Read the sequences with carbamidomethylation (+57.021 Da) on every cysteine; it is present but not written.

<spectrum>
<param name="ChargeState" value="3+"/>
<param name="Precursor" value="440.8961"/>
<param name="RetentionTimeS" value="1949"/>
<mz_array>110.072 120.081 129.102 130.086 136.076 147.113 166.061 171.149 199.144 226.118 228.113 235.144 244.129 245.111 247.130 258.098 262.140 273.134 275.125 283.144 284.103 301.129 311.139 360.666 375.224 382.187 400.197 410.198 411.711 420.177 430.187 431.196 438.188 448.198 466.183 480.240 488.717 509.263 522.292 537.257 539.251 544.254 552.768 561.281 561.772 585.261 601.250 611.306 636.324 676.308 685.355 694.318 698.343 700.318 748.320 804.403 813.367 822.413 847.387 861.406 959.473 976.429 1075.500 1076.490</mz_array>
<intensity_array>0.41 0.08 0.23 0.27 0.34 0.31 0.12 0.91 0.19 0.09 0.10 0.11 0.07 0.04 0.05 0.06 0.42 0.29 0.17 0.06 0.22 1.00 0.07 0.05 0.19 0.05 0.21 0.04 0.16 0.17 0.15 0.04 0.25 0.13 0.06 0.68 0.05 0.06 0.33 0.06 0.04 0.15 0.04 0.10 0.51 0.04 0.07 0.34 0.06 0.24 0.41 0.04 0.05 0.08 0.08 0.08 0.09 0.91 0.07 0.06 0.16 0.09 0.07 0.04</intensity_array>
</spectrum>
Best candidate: VVYHHYFLDK (99%)
Mods: none
Formula: C65H89N15O15
Calculated monoisotopic mass: 1319.6663 Da
Matched intensity: 80%
Organism: Homo sapiens
Observed mass: 1319.666 Da
Order not shown by the fragments: none
What each peak is: 110.072: Imm-H, 120.081: Imm-F, 129.102: y1-H2O, 130.086: y1-NH3, 136.076: Imm-Y, 147.113: y1, 171.149: a2, 199.144: b2, 244.129: y2-H2O, 245.111: y2-NH3, 247.130: internal HH-CO, 262.140: y2, 273.134: internal YH-CO, 275.125: internal HH, 283.144: internal YF-CO, 301.129: internal YH, 311.139: internal YF, 375.224: y3, 400.197: b6(2+), 411.711: y6(2+), 438.188: internal YHH, 448.198: internal HYF, 480.240: y7(2+), 522.292: y4, 537.257: internal VYHH, 539.251: internal YFLD, 552.768: y8-H2O(2+), 561.281: internal HYFL, 561.772: y8(2+), 585.261: internal HHYF, 601.250: internal YHHY, 611.306: y9(2+), 636.324: b5, 685.355: y5, 804.403: y6-H2O, 822.413: y6, 959.473: y7

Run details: Organism of origin: Homo sapiens. Frag. method: HCD.